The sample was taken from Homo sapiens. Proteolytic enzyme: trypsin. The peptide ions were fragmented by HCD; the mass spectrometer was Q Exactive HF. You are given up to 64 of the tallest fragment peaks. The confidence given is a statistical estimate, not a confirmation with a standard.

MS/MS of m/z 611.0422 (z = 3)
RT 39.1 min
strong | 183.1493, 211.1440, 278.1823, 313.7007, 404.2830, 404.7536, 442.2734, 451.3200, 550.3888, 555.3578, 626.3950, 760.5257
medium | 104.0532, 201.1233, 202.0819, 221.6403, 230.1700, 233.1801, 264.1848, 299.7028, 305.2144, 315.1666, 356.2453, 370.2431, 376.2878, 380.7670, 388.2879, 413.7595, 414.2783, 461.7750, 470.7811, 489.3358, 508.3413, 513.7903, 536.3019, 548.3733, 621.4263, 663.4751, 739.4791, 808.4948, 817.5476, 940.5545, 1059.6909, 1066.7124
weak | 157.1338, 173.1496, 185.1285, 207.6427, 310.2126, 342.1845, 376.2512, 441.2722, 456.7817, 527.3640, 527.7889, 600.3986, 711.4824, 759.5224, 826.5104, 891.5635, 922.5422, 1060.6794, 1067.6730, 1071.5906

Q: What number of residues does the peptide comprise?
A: 11 residues long.

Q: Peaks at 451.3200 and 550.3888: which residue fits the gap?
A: The spacing comes out at 99.0688. That corresponds to valine (V), residue mass 99.0684.

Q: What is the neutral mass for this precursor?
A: Using (m/z − 1.00728) × 3, the mass is 1830.105 Da.

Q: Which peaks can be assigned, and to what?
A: 104.0532 (immonium M), 157.1338 (internal LA-CO), 183.1493 (internal PL-CO), 185.1285 (internal LA), 201.1233 (internal IS), 202.0819 (internal SN), 211.1440 (internal PL), 221.6403 (b_1 2+), 278.1823 (b_2 2+), 305.2144 (cleaved tag), 310.2126 (internal PLV), 313.7007 (b_3 2+), 315.1666 (internal ISN), 342.1845 (internal MPL), 370.2431 (b_4 2+), 380.7670 (y_4 2+), 404.7536 (b_5-H2O 2+), 413.7595 (b_5 2+), 414.2783 (a_1), 442.2734 (b_1), 451.3200 (y_1), 461.7750 (b_6-H2O 2+), 470.7811 (b_6 2+), 527.3640 (a_2), 527.7889 (b_7-NH3 2+), 536.3019 (b_7 2+), 550.3888 (y_2), 555.3578 (b_2), 626.3950 (b_3), 663.4751 (y_3), 711.4824 (a_4), 739.4791 (b_4), 760.5257 (y_4), 808.4948 (b_5-H2O), 826.5104 (b_5), 891.5635 (y_5), 922.5422 (b_6-H2O), 940.5545 (b_6), 1071.5906 (b_7)

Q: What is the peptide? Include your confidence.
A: [+304.2071]-HLAISNMPLVK[+304.2071]
Match probability: 99%

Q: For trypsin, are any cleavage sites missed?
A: No missed sites.

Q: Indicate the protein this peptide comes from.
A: Endoplasmic reticulum aminopeptidase 1 (ERAP1, Q9NZ08), residues 213 to 223.

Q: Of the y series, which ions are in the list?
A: y1, y2, y3, y4 and y5.

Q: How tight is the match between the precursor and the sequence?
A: Error +0.1 ppm vs. calculated m/z 611.0422.